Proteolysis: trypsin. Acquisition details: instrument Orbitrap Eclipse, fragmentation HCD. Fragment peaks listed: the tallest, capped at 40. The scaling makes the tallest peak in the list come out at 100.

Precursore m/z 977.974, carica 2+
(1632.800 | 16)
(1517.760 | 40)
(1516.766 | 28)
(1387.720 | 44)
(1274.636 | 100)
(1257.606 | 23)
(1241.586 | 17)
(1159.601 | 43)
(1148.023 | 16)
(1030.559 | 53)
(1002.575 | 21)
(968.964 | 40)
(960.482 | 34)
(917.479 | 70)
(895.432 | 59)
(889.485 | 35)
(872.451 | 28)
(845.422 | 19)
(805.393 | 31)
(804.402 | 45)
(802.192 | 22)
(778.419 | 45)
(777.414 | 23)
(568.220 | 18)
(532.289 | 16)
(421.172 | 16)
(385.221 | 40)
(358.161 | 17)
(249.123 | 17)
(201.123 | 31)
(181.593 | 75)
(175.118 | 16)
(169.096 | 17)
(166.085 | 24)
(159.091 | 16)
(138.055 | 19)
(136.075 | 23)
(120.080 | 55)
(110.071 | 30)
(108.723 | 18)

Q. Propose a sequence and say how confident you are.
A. RLDFTGNLIEDIEDGTF
Reliability: 99%

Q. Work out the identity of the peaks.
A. 120.080 (imm F); 166.085 (y1); 249.123 (y2-H2O); 358.161 (IED internal); 385.221 (b3); 421.172 (y4-H2O); 532.289 (b4); 568.220 (y5); 804.402 (b7); 889.485 (a8); 895.432 (b16++); 917.479 (b8); 968.964 (precursor-H2O++); 1002.575 (a9); 1030.559 (b9); 1159.601 (b10); 1257.606 (b11-NH3); 1274.636 (b11); 1387.720 (b12); 1516.766 (b13); 1517.760 (b13 iso1)

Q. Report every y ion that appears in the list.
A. y1 and y5.

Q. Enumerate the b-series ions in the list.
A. b3, b4, b7, b8, b9, b10, b11, b12, b13 and b16.